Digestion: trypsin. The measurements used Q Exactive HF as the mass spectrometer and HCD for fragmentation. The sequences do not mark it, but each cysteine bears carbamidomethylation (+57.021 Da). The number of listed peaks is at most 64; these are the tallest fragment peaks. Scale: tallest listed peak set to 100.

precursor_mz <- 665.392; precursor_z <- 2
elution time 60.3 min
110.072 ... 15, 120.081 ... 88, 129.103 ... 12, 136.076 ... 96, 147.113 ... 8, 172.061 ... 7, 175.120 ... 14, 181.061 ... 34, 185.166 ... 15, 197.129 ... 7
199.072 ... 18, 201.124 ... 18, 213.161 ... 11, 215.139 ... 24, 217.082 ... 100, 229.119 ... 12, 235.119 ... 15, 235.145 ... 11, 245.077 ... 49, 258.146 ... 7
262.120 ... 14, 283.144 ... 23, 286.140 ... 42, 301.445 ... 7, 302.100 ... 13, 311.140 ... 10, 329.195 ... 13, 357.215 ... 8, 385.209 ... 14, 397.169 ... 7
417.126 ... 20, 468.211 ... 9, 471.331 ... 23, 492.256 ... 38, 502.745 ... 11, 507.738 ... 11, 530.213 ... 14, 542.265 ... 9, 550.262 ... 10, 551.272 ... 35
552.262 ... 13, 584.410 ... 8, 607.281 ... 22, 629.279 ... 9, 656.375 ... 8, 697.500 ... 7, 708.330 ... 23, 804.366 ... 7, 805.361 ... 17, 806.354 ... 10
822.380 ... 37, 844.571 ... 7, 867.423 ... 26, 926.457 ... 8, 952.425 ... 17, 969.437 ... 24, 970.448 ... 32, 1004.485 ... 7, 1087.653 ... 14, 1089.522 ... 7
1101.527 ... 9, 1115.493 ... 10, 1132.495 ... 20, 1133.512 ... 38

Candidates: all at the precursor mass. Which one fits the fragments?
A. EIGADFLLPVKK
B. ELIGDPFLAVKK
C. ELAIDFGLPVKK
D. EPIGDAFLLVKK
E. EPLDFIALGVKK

A, peptide EIGADFLLPVKK. b and y ions matched: 6 for A, 2 for B, 4 for C, 1 for D and 1 for E.

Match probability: 99%
Peak labels:
y1 +K: 147.113
y4 +PVK: 471.331
y5 +L: 584.410
y6 +L: 697.500
y7 +F: 844.571
y10 +GAD: 1087.653
y1-H2O: 129.103
b5-H2O: 468.211
a2: 215.139
F immonium: 120.081